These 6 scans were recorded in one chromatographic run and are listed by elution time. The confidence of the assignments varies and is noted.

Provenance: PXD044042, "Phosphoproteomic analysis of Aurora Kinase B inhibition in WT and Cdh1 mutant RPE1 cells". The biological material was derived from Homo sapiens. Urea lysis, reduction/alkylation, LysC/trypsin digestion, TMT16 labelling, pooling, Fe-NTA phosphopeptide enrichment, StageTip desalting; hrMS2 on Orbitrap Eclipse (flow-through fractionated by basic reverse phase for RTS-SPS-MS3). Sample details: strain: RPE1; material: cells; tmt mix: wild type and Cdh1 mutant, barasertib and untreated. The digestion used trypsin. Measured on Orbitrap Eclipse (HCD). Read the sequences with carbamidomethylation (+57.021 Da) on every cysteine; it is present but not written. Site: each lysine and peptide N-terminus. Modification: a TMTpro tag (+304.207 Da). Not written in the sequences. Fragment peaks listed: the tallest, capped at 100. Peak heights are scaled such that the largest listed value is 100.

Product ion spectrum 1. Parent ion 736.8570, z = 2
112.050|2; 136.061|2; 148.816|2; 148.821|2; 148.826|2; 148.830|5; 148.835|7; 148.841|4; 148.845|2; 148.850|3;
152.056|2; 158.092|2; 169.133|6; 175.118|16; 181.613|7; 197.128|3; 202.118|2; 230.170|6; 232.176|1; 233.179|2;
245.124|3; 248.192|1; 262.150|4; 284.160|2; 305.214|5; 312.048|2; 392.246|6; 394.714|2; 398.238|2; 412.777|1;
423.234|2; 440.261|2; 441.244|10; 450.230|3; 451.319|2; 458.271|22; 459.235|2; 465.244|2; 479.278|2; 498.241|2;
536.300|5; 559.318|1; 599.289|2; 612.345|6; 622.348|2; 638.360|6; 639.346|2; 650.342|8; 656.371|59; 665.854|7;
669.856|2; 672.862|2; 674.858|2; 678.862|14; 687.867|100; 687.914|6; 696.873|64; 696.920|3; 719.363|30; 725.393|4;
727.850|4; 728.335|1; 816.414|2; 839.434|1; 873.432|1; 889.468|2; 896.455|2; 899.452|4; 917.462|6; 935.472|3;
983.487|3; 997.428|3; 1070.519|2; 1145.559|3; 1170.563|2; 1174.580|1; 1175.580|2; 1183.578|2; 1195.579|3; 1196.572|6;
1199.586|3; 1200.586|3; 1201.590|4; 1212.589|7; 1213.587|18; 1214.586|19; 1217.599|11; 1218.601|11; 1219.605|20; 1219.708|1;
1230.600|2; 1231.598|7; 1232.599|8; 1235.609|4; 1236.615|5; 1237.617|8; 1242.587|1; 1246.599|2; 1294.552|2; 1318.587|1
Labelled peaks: 175.118: y1, 262.150: y2, 458.271: y4, 559.318: y5, 656.371: y6, 392.246: b1, 479.278: b2, 536.300: b3, 650.342: b4, 158.092: y1-NH3, 245.124: y2-NH3, 440.261: y4-H2O, 441.244: y4-NH3, 638.360: y6-H2O, 639.346: y6-NH3, 725.393: y7-H3PO4, 839.434: y8-H3PO4, 896.455: y9-H3PO4, 983.487: y10-H3PO4, 719.363: b5-H3PO4, 816.414: b6-H3PO4, 917.462: b7-H3PO4, 997.428: b7-H2O, 622.348: a4, 687.867: parent-H3PO4++, 727.850: parent-H2O++, 728.335: parent-NH3++, 169.133: int. PV-CO, 197.128: int. PV, 284.160: int. PVS, 305.214: tag ion
Proposed sequence: SSGNS(ph)PTPVSR (0.99)
Calculated mass: 1471.6993 Da
Precursor mass error: +0.1 ppm
Protein: BAG family molecular chaperone regulator 4 (BAG4, O95429)

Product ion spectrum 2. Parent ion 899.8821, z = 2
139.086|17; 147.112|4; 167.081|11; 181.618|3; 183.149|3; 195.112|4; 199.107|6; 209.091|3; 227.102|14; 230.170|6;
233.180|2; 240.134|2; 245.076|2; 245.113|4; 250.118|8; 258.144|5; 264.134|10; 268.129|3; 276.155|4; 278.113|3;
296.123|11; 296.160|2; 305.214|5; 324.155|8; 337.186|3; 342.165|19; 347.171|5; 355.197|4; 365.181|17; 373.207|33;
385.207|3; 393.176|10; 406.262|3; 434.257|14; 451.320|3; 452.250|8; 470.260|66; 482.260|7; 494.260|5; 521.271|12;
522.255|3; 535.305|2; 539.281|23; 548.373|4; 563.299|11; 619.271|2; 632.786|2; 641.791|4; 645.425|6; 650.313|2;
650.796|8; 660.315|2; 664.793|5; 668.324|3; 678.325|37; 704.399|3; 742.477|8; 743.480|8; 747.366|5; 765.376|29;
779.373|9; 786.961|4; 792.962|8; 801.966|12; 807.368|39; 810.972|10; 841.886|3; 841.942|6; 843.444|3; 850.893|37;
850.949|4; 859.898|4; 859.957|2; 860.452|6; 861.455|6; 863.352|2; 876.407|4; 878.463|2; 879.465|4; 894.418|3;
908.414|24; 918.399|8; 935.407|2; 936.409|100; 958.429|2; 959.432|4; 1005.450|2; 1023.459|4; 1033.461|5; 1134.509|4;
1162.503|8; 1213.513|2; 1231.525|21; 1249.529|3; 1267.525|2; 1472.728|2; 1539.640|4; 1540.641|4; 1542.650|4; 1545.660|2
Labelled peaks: 936.409: y7, 434.257: b1, 863.352: b3, 1033.461: b5, 958.429: b4-H2O, 406.262: a1, 850.893: parent-H3PO4++, 305.214: tag ion
Proposed sequence: EWY(ph)IGYY(ph)QGR (0.45) or EWY(ph)IGY(ph)YQGR (0.30) or none of these (0.25)

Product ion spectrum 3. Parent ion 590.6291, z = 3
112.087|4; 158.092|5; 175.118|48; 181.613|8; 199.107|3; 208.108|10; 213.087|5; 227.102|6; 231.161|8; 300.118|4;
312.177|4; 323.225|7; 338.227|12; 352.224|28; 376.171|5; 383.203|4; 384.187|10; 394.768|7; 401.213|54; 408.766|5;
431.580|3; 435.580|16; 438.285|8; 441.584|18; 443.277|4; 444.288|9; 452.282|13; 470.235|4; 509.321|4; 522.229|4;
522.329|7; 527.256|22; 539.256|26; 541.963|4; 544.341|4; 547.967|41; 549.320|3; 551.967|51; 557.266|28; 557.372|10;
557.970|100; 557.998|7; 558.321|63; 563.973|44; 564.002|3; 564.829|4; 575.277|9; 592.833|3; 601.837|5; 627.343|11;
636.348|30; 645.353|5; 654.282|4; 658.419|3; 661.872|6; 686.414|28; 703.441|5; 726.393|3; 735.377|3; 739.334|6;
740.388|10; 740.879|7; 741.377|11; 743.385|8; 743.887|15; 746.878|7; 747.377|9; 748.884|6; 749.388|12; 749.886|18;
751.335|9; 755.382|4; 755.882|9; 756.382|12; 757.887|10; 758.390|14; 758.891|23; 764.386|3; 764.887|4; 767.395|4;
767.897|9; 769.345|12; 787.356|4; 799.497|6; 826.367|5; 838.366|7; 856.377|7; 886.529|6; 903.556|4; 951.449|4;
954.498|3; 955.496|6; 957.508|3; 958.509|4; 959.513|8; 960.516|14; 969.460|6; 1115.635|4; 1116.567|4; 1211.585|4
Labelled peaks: 175.118: y1, 401.213: y3, 231.161: b1++, 703.441: b3, 352.224: b3++, 408.766: b4++, 903.556: b5, 452.282: b5++, 1115.635: b7, 558.321: b7++, 601.837: b8++, 158.092: y1-NH3, 383.203: y3-H2O, 384.187: y3-NH3, 470.235: y4-H3PO4, 557.266: y5-H3PO4, 769.345: y7-H3PO4, 856.377: y8-H3PO4, 969.460: y9-H3PO4, 1211.585: y11-H3PO4, 557.372: b2-NH3, 686.414: b3-NH3, 799.497: b4-NH3, 886.529: b5-NH3, 443.277: b5-H2O++, 549.320: b7-H2O++, 592.833: b8-H2O++, 636.348: b9-H3PO4++, 557.970: parent-H3PO4+++, 199.107: int. PE-CO, 213.087: int. PD, 227.102: int. PE, 300.118: int. SPD, 112.087: immonium R-NH3
Proposed sequence: RLEISPDSS(ph)PER (0.98)
Calculated mass: 1768.8681 Da
Precursor mass error: -1.5 ppm
Protein: Plakophilin-2 (PKP2, Q99959)

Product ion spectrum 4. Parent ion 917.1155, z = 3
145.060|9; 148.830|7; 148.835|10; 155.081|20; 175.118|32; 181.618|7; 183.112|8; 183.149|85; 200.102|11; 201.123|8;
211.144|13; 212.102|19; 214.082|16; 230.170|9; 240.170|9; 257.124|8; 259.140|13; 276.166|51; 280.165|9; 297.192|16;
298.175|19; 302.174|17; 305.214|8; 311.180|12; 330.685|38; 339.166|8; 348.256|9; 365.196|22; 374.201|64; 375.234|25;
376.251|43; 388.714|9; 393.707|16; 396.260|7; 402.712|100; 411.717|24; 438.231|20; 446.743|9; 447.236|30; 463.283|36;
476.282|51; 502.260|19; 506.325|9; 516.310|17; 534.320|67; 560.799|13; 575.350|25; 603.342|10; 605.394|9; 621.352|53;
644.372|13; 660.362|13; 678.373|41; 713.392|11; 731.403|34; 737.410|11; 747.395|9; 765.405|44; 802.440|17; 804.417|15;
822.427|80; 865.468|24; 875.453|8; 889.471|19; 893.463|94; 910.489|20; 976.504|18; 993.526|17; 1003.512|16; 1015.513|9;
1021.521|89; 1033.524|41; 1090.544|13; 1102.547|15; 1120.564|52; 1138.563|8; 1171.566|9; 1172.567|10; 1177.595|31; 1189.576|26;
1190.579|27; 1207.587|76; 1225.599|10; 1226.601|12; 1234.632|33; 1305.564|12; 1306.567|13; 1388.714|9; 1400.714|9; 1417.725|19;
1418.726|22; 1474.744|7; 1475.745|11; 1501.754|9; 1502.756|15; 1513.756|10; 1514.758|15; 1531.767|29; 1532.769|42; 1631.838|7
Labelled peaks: 175.118: y1, 276.166: y2, 375.234: y3, 476.282: y4, 575.350: y5, 1305.564: y13, 376.251: b1, 463.283: b2, 534.320: b3, 621.352: b4, 678.373: b5, 765.405: b6, 822.427: b7, 893.463: b8, 1021.521: b9, 1234.632: b12, 259.140: y2-NH3, 644.372: y6-H3PO4, 731.403: y7-H3PO4, 802.440: y8-H3PO4, 889.471: y9-H3PO4, 976.504: y10-H3PO4, 1033.524: y11-H3PO4, 1120.564: y12-H3PO4, 1207.587: y13-H3PO4, 1417.725: y15-H3PO4, 1474.744: y16-H3PO4, 1531.767: y17-H3PO4, 1138.563: y26-H3PO4++, 516.310: b3-H2O, 603.342: b4-H2O, 660.362: b5-H2O, 747.395: b6-H2O, 804.417: b7-H2O, 875.453: b8-H2O, 1003.512: b9-H2O, 348.256: a1, 506.325: a3, 737.410: a6, 865.468: a8, 993.526: a9, 145.060: int. SG, 155.081: int. GP, 183.112: int. IS-H2O, 183.149: int. PI-CO, 200.102: int. AQ, 201.123: int. IS, 211.144: int. PI, 212.102: int. GGP, 257.124: int. GAQ, 280.165: int. PIS-H2O, 298.175: int. PIS, 305.214: tag ion, 1306.567: y13 isotope, 1418.726: y15-H3PO4 isotope, 1475.745: y16-H3PO4 isotope, 1532.769: y17-H3PO4 isotope
Proposed sequence: ASASGSGAQVGGPISSGSSASS(ph)VTVTR (0.95) or ASASGSGAQVGGPISSGSSAS(ph)SVTVTR (0.05)
Calculated mass: 2748.3252 Da
Precursor mass error: -0.2 ppm
Protein: Prelamin-A/C (LMNA, P02545)

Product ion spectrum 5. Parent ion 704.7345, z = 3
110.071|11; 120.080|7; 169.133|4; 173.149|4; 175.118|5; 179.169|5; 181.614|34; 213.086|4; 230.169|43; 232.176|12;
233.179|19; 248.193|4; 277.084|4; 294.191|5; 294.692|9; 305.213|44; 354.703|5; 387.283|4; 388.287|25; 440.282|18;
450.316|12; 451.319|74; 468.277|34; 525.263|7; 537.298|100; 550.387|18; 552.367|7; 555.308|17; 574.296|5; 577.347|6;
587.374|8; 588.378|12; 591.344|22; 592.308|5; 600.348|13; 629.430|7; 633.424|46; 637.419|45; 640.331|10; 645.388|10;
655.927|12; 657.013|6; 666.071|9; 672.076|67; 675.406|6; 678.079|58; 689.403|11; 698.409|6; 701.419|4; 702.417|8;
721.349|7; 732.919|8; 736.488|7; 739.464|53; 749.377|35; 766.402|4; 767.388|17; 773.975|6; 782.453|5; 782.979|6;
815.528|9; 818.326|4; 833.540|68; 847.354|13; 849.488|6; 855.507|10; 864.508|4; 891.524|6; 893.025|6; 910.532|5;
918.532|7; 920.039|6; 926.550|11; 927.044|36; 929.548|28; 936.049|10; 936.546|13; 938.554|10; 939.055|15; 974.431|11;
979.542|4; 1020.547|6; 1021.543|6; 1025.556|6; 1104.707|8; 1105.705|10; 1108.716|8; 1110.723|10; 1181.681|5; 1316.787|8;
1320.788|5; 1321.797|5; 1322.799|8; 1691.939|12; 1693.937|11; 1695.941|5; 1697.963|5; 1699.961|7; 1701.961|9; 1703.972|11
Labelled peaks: 451.319: y1, 550.387: y2, 637.419: y3, 736.488: y4, 833.540: y5, 633.424: y6++, 739.464: y8++, 468.277: b1, 847.354: b4, 640.331: b5++, 815.528: y5-H2O, 773.975: y9-H3PO4++, 537.298: b2-H3PO4, 749.377: b4-H3PO4, 1181.681: b5-H3PO4, 591.344: b5-H3PO4++, 689.403: b7-H3PO4++, 732.919: b8-H3PO4++, 782.453: b9-H3PO4++, 440.282: a1, 672.076: parent-H3PO4+++, 213.086: int. PD, 629.430: int. KPV, 645.388: int. PDK, 305.213: tag ion
Proposed sequence: YS(ph)PDKPVSVK (0.99)
Calculated mass: 2111.1849 Da
Precursor mass error: -1.5 ppm
Protein: Sodium bicarbonate cotransporter 3 (SLC4A7, Q9Y6M7)

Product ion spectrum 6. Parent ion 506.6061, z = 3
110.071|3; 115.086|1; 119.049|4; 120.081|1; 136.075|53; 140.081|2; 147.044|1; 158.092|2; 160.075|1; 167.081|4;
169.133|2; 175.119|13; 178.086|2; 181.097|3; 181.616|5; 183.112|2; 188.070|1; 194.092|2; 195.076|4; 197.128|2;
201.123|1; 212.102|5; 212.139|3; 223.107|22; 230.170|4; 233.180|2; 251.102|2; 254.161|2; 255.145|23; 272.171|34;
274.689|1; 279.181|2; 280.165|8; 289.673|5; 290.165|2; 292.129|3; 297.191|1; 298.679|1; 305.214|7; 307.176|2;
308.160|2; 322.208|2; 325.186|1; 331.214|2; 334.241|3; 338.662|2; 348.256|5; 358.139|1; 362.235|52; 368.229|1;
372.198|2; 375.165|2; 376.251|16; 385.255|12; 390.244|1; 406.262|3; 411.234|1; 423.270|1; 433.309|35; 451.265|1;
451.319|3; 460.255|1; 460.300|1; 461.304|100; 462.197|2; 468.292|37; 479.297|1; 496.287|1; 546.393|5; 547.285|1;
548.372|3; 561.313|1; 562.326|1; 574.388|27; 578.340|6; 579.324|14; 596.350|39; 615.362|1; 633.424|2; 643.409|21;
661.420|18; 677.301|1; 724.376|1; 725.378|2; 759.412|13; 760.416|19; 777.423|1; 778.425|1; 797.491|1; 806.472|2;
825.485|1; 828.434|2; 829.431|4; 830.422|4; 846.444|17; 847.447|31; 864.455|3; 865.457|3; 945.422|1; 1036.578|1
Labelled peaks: 175.119: y1, 272.171: y2, 385.255: y3, 362.235: b1, 461.304: b2, 574.388: b3, 661.420: b4, 158.092: y1-NH3, 254.161: y2-H2O, 255.145: y2-NH3, 368.229: y3-NH3, 468.292: y4-H3PO4, 596.350: y5-H3PO4, 677.301: y5-NH3, 298.679: y5-H3PO4++, 338.662: y5-H2O++, 759.412: y6-H3PO4, 846.444: y7-H3PO4, 643.409: b4-H2O, 806.472: b5-H2O, 334.241: a1, 433.309: a2, 546.393: a3, 633.424: a4, 183.112: int. IS-H2O, 201.123: int. IS, 223.107: int. SY-CO, 251.102: int. SY, 292.129: int. YQ, 136.075: immonium Y, 305.214: tag ion
Proposed sequence: GVISYQT(ph)LPR (0.99)
Calculated mass: 1516.7975 Da
Precursor mass error: -0.7 ppm
Protein: Pleckstrin homology domain-containing family A member 5 (PLEKHA5, Q9HAU0)